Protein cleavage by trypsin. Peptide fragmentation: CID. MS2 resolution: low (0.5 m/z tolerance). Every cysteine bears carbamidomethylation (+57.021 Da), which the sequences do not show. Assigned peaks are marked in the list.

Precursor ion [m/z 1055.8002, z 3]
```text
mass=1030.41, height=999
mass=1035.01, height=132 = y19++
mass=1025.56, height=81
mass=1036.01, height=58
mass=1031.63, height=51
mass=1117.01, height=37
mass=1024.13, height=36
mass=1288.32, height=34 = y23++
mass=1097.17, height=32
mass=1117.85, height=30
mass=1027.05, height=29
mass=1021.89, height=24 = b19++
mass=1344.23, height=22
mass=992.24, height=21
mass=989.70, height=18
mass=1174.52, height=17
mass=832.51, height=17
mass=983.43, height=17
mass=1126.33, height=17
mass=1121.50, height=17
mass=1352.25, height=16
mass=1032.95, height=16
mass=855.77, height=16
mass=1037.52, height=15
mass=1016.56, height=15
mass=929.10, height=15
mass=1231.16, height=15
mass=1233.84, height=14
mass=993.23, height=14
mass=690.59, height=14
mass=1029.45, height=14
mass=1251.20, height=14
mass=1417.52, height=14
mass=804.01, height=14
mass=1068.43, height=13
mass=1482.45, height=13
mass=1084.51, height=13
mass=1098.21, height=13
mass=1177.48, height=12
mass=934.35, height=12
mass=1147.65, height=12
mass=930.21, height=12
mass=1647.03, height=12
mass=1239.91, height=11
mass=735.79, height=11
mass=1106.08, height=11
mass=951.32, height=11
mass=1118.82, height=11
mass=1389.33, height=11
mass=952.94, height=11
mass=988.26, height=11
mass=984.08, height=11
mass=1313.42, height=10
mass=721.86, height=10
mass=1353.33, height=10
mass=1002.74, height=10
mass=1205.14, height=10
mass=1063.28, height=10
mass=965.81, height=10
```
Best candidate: SDLFQDDLYPDTAGPEAALEAEEWFEGK + a sodium ion in place of a proton (+21.982 Da) (site open) 0.40 / none of these 0.60
Observed mass: 3164.379 Da